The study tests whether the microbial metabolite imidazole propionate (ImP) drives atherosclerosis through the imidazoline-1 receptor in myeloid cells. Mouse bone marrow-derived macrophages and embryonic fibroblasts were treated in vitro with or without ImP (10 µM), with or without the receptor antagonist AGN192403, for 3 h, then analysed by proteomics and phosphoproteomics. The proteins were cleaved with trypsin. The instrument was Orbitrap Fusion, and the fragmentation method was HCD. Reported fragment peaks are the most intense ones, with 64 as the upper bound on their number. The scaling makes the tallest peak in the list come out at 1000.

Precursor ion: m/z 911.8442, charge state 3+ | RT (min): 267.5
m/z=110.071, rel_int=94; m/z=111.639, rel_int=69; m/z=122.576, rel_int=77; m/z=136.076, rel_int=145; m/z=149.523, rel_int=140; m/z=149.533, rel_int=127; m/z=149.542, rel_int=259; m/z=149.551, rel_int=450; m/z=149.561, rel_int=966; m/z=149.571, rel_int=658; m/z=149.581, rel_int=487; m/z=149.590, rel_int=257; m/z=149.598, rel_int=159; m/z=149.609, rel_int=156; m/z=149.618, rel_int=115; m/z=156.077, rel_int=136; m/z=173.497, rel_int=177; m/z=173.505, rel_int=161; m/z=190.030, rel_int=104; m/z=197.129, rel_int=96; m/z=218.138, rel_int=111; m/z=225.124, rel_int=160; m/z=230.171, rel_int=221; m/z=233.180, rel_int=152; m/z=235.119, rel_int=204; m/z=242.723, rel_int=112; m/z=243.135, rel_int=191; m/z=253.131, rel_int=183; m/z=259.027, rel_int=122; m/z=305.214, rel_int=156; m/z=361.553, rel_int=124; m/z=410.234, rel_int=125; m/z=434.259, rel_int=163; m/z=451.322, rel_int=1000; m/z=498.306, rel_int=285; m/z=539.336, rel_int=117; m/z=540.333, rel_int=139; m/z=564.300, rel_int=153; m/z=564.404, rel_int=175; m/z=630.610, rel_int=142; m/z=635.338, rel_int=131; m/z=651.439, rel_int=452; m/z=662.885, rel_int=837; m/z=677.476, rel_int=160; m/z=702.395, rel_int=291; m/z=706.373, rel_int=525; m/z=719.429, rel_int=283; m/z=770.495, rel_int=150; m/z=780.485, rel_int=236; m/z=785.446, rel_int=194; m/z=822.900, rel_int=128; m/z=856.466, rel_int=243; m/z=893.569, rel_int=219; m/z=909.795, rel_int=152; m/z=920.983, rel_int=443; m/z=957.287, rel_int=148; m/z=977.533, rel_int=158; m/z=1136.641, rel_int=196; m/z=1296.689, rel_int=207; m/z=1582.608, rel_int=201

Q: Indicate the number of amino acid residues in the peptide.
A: 15 residues long.

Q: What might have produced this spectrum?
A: [+304.2071]-EK[+304.2071]EITDLC[+57.0215]NELESLK[+304.2071] (confidence 99%)

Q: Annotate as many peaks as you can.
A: 305.214 [tag ion], 434.259 [b1], 451.322 [y1], 498.306 [b3++], 564.404 [y2], 651.439 [y3], 662.885 [b6++], 719.429 [b7++], 780.485 [y4], 856.466 [b9++], 893.569 [y5], 920.983 [b10++], 977.533 [b11++], 1136.641 [y7], 1296.689 [y8]